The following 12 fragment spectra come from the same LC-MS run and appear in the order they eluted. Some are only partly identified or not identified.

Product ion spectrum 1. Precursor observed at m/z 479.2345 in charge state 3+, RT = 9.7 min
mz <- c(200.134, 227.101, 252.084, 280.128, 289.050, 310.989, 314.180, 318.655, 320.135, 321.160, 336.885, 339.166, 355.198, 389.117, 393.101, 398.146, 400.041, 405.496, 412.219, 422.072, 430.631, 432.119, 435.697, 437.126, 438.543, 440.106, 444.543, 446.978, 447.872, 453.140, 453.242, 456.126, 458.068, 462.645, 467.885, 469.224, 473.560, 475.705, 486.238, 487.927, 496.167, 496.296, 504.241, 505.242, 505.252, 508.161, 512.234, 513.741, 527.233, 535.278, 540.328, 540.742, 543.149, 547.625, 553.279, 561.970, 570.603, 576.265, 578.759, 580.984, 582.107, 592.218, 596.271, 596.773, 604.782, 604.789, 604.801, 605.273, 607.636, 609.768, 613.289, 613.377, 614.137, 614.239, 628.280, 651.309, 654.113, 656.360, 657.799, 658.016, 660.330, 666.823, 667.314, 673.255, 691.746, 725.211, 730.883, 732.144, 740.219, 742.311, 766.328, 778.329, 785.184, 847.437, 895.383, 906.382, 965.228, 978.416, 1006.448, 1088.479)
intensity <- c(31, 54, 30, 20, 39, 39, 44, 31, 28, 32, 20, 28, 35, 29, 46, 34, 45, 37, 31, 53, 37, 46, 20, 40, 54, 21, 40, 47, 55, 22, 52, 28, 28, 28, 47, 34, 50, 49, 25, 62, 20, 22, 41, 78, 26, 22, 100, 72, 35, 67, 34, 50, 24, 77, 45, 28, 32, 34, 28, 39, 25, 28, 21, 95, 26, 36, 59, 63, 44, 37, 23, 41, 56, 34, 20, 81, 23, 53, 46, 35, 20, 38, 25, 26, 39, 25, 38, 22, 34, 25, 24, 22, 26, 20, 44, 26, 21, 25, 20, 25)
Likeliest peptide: NIGQKEDFEEAR - 90%
Precursor mass error: +5.4 ppm
Share of listed intensity explained: 12%
Bonds covered: 7 of 11
Protein match: Argininosuccinate synthase (Ass1, P16460)
Protein's organism: Mus musculus
Observed mass: 1434.682 Da
Matched peaks:
512.234 y8++
651.309 y5
473.560 precursor-NH3+++
895.383 y7
504.241 y4
576.265 y9++
604.782 y10++
486.238 y4-H2O
766.328 y6
596.271 y10-NH3++
1006.448 y8-NH3

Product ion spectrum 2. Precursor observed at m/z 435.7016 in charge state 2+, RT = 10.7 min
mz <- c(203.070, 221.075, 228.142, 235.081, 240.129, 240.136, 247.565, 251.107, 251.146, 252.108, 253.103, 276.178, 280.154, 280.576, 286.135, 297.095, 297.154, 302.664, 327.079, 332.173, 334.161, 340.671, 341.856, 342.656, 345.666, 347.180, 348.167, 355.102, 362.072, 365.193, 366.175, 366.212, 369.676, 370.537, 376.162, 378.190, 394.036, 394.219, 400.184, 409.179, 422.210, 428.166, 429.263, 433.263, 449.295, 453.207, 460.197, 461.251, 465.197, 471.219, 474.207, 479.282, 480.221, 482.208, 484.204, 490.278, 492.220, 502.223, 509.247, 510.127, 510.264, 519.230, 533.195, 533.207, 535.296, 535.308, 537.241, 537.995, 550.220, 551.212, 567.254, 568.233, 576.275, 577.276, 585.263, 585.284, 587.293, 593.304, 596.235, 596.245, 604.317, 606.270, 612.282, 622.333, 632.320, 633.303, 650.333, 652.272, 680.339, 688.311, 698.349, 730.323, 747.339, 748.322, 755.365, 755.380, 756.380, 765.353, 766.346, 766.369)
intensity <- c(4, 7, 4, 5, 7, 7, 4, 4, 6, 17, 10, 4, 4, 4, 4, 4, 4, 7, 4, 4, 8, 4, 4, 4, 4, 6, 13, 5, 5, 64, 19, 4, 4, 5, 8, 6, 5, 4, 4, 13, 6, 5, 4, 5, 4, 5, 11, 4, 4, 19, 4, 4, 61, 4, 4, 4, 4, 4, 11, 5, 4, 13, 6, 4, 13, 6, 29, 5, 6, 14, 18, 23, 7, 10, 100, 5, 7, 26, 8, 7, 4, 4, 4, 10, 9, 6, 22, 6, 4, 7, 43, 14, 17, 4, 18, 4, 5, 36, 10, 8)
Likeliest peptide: DGLNHLDS - 99%
Precursor mass error: +0.8 ppm
Share of listed intensity explained: 56%
Bonds covered: 7 of 7
Observed mass: 869.389 Da
Matched peaks:
585.263 y5
365.193 int(LNH)
480.221 int(NHLD)
698.349 y6
765.353 b7
537.241 b5
568.233 y5-NH3
650.333 b6
366.175 int(HLD)
471.219 y4
567.254 y5-H2O
755.365 y7
747.339 b7-H2O
519.230 b5-H2O
509.247 a5
622.333 a6
632.320 b6-H2O
334.161 y3
221.075 y2
378.190 y7++
633.303 b6-NH3
453.207 y4-H2O
203.070 y2-H2O
400.184 b4
286.135 b3
369.676 y7-NH3++
340.671 y6-H2O++
748.322 b7-NH3
680.339 y6-H2O

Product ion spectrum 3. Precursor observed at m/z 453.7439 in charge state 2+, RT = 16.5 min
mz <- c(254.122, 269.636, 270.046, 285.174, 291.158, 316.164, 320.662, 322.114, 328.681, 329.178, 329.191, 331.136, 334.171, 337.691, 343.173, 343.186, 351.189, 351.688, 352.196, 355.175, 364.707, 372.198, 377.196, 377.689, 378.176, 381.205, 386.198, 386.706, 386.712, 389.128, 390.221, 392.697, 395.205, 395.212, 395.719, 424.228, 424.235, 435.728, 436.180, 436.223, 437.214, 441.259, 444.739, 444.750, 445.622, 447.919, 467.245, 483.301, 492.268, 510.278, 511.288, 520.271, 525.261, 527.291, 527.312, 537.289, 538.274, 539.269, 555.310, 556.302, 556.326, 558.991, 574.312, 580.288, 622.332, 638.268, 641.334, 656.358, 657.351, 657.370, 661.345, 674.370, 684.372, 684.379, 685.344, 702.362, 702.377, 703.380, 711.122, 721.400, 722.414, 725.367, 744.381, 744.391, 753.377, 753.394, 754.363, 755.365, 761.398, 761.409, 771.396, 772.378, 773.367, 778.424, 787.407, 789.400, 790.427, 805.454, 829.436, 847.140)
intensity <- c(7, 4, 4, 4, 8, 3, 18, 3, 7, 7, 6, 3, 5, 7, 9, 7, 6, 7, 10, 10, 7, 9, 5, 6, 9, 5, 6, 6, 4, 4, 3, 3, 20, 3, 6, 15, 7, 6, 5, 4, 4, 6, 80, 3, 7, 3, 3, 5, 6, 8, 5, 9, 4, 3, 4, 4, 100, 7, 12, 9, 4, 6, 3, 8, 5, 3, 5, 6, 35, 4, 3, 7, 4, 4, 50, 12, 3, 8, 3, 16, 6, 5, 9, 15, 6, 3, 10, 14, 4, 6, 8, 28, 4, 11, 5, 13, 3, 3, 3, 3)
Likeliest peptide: QGVRNFSV - 98%
Precursor mass error: +1.5 ppm
Share of listed intensity explained: 50%
Bonds covered: 7 of 7
Protein match: Methenyltetrahydrofolate synthase domain-containing protein (Mthfsd, Q3URQ7)
Protein's organism: Mus musculus
Observed mass: 905.473 Da
Matched peaks:
538.274 b5-NH3
444.739 precursor-H2O++
685.344 b6-NH3
772.378 b7-NH3
395.205 b7++
721.400 y6
424.228 b4-NH3
789.400 b7
702.362 b6
555.310 b5
778.424 y7
352.196 y6-H2O++
343.173 b6-NH3++
703.380 y6-H2O
771.396 b7-H2O
351.688 b6++
674.370 a6
386.198 b7-H2O++
441.259 b4
761.409 a7
334.171 y3-H2O
381.205 y7-NH3++
622.332 y5
537.289 b5-H2O
761.398 y7-NH3
269.636 b5-NH3++

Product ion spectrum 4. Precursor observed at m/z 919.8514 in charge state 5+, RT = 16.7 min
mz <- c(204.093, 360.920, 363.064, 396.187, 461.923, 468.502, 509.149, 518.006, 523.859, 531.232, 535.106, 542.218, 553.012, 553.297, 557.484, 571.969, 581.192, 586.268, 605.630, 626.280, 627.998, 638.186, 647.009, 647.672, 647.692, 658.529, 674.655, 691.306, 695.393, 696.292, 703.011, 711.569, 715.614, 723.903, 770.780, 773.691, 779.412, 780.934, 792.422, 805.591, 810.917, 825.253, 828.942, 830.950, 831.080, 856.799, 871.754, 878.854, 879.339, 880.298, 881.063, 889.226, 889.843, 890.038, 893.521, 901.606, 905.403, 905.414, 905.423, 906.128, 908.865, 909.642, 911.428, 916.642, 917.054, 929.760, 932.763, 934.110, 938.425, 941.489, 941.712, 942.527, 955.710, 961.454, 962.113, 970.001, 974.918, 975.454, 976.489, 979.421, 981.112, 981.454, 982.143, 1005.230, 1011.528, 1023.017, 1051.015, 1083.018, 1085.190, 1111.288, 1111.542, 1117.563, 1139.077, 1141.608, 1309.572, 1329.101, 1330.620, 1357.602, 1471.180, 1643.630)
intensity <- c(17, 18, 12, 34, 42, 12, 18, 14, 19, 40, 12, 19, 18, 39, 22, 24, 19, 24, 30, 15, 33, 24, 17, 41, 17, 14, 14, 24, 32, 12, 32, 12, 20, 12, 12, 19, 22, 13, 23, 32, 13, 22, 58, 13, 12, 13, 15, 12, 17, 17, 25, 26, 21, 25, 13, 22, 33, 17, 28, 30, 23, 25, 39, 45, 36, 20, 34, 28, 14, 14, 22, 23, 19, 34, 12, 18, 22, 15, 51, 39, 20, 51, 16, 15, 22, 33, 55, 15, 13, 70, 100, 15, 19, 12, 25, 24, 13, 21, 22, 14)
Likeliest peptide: no reliable match
Observed mass: 4594.221 Da

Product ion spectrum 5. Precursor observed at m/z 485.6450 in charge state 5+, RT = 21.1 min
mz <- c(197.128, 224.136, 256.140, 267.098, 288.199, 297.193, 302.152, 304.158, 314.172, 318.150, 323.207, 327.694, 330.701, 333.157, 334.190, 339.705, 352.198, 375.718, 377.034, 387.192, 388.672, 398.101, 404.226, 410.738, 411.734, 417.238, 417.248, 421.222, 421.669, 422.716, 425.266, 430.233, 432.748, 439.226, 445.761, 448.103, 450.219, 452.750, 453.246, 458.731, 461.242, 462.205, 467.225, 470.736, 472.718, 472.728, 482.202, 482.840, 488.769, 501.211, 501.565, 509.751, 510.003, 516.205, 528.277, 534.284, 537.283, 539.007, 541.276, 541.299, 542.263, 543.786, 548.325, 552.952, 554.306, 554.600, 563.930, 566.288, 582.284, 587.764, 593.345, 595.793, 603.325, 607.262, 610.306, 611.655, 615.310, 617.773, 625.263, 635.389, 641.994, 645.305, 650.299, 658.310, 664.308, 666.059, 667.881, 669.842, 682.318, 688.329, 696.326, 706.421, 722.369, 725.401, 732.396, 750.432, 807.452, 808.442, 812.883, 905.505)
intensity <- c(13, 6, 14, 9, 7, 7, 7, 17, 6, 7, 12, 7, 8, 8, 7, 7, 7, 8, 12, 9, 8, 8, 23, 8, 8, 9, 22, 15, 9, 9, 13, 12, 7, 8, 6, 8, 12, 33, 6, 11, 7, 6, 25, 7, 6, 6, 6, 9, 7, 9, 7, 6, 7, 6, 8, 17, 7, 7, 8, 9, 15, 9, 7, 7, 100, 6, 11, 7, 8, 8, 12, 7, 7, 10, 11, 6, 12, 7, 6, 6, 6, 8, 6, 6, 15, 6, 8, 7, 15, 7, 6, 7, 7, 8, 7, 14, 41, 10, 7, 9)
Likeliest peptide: QLQDPWGHETKEAPGPVHLRE - 90%
Precursor mass error: -3.9 ppm
Share of listed intensity explained: 34%
Bonds covered: 8 of 20
Protein match: P-selectin glycoprotein ligand 1 (Selplg, Q62170)
Protein's organism: Mus musculus
Observed mass: 2423.189 Da
Matched peaks:
554.306 y4
807.452 y7
452.750 y8++
467.225 b4-H2O
404.226 y7++
417.248 y3
304.158 y2
750.432 y6
607.262 int(PWGHE)
543.786 y10-H2O++
582.284 b5
375.718 y6++
587.764 b10-H2O++
352.198 b3-H2O
537.283 y4-NH3
552.952 y15+++
224.136 b2-H2O
472.718 b8-H2O++

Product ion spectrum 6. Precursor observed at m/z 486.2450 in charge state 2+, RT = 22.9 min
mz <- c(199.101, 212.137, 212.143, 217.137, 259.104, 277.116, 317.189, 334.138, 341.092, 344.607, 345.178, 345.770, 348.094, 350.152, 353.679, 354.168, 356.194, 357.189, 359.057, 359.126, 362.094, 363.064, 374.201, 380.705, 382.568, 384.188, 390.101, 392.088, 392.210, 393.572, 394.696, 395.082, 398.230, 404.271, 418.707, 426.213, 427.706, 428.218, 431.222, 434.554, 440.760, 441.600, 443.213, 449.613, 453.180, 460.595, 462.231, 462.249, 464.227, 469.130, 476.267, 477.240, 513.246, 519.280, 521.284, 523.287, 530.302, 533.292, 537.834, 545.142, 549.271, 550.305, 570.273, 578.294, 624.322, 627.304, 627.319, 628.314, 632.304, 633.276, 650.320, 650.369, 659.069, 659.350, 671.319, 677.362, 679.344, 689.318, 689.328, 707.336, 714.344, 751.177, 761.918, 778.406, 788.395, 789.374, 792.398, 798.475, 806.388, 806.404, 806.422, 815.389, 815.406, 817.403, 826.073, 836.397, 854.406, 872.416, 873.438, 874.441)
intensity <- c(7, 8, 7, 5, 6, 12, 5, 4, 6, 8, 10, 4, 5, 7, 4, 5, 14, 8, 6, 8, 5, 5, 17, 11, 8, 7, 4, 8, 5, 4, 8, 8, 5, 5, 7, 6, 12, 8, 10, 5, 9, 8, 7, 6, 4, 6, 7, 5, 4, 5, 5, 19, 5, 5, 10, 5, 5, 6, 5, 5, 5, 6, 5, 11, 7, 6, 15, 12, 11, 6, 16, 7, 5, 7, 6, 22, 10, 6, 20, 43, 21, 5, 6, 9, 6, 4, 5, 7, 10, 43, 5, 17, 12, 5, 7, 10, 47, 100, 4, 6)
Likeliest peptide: VGTSKGFEF - 99%
Precursor mass error: -0.6 ppm
Share of listed intensity explained: 39%
Bonds covered: 7 of 8
Protein match: Protein SON (Son, Q9QX47)
Protein's organism: Mus musculus
Observed mass: 970.475 Da
Matched peaks:
872.416 y8
854.406 y8-H2O
806.404 b8
677.362 b7
714.344 y6
477.240 precursor-H2O++
374.201 int(GTSK)
815.389 y7
627.319 y5
277.116 y2-H2O
427.706 y8-H2O++
345.178 b4
778.406 a8
394.696 b8-H2O++
659.350 b7-H2O
788.395 b8-H2O
530.302 b6
334.138 int(GFE)
789.374 b8-NH3

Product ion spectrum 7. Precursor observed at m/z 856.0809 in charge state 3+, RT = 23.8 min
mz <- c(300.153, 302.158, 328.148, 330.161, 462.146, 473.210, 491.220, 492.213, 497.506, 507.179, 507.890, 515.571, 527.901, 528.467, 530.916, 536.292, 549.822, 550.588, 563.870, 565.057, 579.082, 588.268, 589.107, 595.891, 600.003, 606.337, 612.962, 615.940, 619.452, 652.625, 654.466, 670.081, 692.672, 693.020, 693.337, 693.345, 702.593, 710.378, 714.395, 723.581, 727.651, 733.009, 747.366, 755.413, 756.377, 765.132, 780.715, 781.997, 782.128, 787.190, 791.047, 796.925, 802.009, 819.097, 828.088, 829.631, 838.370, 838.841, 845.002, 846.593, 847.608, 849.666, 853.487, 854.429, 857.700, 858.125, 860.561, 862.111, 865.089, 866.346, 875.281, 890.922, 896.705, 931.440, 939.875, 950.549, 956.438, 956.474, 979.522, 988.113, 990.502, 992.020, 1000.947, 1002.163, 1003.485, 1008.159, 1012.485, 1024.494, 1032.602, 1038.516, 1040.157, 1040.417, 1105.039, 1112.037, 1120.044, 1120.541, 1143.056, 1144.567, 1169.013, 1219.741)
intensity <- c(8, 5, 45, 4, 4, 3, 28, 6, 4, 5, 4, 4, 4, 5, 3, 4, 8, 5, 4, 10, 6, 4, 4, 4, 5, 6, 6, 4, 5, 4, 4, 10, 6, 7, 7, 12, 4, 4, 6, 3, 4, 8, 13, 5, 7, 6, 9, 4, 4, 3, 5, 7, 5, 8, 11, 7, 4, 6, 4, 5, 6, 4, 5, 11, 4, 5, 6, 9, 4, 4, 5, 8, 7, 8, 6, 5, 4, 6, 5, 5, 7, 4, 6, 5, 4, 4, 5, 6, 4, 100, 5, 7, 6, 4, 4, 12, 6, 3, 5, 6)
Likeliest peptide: [Acetyl]-ADVYPANDSTASQDVANRFARKGA - 60% / another sequence or form - 40%
Observed mass: 2565.221 Da
Matched peaks:
1038.516 y20++
328.148 b3
491.220 b4
300.153 a3
1120.044 y21++
710.378 y13++
588.268 b5
473.210 b4-H2O

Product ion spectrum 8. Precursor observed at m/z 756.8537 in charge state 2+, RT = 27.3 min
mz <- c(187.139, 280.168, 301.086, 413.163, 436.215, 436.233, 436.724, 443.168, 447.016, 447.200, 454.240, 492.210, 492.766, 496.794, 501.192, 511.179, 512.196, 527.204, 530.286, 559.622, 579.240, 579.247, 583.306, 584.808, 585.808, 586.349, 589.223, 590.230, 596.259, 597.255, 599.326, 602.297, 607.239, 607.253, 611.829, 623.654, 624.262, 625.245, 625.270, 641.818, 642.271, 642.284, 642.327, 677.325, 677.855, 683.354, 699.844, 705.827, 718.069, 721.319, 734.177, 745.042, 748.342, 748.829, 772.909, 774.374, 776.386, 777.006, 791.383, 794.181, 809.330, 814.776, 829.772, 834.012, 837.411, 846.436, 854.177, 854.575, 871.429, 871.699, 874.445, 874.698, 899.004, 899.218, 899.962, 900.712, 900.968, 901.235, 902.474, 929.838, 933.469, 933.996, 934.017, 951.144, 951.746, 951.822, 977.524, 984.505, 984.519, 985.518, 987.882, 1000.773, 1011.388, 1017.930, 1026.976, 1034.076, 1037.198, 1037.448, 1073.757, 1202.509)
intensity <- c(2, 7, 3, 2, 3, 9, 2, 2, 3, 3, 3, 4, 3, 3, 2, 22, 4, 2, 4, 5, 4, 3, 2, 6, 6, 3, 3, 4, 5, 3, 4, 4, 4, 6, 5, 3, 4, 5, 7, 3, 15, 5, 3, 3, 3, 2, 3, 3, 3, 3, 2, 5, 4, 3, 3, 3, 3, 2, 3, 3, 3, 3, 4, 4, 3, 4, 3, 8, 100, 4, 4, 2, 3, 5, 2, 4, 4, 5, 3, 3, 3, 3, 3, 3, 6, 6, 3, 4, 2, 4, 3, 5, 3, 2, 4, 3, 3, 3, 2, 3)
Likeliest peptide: DDNPSLPPFERPE - 99%
Precursor mass error: +2.4 ppm
Share of listed intensity explained: 36%
Bonds covered: 6 of 12
Protein match: Albumin (Alb, P07724)
Protein's organism: Mus musculus
Observed mass: 1511.693 Da
Matched peaks:
871.429 y7
511.179 b5-H2O
642.271 b6
584.808 y10++
625.245 b6-NH3
624.262 b6-H2O
748.342 precursor-NH3++
677.325 y5
721.319 b7-H2O
492.766 y8++
641.818 y11++
774.374 y6
436.215 y7++
984.519 y8

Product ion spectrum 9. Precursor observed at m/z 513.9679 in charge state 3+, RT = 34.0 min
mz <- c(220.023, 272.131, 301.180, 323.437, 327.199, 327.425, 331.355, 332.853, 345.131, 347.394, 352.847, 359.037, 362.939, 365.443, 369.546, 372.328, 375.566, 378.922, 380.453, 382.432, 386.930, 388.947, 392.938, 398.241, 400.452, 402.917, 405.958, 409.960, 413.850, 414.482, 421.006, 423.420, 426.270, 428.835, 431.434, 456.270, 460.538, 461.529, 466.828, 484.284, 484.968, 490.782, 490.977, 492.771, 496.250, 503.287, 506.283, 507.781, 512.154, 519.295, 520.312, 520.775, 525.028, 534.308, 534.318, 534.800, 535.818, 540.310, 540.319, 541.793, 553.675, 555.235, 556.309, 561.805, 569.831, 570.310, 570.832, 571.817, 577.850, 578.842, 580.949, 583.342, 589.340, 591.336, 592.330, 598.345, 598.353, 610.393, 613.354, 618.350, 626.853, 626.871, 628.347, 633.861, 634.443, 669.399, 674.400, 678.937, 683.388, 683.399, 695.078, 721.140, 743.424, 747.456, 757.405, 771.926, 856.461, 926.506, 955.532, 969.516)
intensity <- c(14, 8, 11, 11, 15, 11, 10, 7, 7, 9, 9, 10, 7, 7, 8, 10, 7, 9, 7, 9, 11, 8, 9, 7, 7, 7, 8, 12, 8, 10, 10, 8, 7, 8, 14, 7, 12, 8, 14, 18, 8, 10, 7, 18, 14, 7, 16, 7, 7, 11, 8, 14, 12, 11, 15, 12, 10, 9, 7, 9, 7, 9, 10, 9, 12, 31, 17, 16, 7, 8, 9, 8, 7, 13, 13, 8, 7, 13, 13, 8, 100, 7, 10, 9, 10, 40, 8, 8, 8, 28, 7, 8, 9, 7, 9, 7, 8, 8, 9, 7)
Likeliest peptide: DRKEVLGGVIAGGLVG - 90%
Precursor mass error: +2.5 ppm
Share of listed intensity explained: 18%
Bonds covered: 7 of 15
Protein match: Syndecan-1 (Sdc1, P18828)
Protein's organism: Mus musculus
Observed mass: 1538.882 Da
Matched peaks:
626.853 b13++
683.399 b14++
534.318 b10++
569.831 b11++
628.347 b5
618.350 b13-NH3++
598.345 b12++
272.131 b2
674.400 b14-H2O++
589.340 b12-H2O++

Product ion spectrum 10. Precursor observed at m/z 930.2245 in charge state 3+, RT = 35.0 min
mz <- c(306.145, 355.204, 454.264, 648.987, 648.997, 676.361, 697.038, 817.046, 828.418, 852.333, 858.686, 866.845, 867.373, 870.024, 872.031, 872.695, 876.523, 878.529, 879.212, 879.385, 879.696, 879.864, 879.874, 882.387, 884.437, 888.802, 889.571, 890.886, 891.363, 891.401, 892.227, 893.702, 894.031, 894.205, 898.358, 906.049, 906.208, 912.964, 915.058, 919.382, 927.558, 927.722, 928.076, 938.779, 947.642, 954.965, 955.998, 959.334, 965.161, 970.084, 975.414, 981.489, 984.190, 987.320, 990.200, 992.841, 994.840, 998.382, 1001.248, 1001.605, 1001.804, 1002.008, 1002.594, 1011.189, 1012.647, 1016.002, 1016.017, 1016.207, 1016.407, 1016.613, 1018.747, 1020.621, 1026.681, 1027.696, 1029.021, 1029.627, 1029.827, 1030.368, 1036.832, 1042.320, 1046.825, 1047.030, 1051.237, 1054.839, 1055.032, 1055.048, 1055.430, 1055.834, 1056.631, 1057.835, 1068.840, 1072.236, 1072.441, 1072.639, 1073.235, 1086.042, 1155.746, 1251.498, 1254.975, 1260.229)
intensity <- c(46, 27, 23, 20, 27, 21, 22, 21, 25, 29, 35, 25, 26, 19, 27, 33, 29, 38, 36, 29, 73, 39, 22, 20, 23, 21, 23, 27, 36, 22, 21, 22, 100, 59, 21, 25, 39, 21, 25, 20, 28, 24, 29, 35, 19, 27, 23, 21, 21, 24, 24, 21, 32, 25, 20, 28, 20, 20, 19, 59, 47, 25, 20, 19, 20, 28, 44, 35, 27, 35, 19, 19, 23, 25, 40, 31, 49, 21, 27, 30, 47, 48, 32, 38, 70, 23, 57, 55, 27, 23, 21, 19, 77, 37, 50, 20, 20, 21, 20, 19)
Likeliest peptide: unassigned
Observed mass: 2787.652 Da

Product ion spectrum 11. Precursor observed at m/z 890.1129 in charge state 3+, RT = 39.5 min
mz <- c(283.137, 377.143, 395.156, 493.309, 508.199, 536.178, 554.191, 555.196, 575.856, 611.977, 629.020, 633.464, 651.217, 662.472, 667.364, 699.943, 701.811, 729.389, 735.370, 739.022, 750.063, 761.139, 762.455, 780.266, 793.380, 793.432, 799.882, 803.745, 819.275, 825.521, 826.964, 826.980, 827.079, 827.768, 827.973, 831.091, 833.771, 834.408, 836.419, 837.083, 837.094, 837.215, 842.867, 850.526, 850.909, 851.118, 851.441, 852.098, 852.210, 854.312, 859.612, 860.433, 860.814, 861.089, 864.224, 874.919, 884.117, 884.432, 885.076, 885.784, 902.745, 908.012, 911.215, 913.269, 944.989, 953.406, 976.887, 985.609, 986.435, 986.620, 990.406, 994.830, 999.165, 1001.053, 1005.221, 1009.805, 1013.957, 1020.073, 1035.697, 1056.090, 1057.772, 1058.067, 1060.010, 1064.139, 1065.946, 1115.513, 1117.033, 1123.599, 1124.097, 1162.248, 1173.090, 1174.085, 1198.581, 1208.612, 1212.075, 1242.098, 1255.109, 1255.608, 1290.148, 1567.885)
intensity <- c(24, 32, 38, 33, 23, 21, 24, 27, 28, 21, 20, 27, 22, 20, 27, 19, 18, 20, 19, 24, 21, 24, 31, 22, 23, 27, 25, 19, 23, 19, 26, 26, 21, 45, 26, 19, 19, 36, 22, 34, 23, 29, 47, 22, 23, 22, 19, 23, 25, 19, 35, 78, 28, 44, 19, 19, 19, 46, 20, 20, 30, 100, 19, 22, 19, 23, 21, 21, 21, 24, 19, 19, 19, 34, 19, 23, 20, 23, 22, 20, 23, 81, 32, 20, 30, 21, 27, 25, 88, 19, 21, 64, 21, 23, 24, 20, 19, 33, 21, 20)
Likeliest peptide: GDSYMNWYQQKPGQPPKLLIYAA - 90%
Precursor mass error: +0.5 ppm
Share of listed intensity explained: 21%
Bonds covered: 9 of 22
Observed mass: 2667.317 Da
Matched peaks:
908.012 y16++
1058.067 y18++
884.432 precursor-NH3+++
1001.053 y17++
493.309 y9++
1060.010 b18++
762.455 y14++
1123.599 y19++
554.191 b5
986.620 y9 isotope
651.217 b6-NH3
985.609 y9
1290.148 b22++
1173.090 b20++
536.178 b5-H2O
854.312 b7
884.117 precursor-H2O+++

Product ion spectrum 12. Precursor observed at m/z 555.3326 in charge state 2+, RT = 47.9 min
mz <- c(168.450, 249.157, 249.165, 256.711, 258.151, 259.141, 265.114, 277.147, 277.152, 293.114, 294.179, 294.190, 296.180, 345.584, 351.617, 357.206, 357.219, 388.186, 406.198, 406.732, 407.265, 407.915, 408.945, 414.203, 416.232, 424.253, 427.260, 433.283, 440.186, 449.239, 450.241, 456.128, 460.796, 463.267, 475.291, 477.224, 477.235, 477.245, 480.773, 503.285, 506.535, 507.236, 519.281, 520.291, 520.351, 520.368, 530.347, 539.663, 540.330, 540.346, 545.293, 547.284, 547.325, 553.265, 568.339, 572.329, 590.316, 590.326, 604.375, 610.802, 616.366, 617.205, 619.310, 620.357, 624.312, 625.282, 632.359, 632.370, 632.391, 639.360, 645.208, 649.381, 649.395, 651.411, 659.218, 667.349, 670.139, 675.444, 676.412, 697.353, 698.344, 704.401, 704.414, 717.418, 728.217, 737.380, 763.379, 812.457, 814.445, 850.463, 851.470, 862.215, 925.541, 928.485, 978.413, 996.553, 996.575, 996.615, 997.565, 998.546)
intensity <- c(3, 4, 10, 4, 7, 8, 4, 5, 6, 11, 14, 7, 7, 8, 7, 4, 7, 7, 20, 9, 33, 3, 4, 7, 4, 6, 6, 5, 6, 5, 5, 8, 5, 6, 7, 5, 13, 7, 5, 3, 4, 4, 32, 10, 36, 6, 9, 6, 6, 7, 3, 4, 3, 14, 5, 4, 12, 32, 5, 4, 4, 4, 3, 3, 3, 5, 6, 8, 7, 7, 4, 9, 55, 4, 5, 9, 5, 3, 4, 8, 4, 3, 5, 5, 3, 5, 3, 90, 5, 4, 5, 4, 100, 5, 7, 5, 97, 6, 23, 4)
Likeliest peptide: IAIYELLFK - 98%
Precursor mass error: -2.3 ppm
Share of listed intensity explained: 53%
Bonds covered: 7 of 8
Observed mass: 1108.651 Da
Matched peaks:
925.541 y7
996.575 y8
812.457 y6
649.395 y5
520.351 y4
407.265 y3
519.281 int(IYEL)
406.198 int(IYE)
294.179 y2
477.235 int(AIYE)
590.316 b5
293.114 int(YE)
406.732 y6++
632.370 y5-NH3
388.186 int(IYE-H2O)
277.152 y2-NH3
463.267 y7++
503.285 int(ELLF)

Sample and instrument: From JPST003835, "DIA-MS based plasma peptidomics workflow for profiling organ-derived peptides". The sample derives from Mus musculus. Recorded for this sample: material: plasma; extract: endogenous peptide extract. No protease was used to prepare these peptides. The mass spectrometer was timsTOF HT.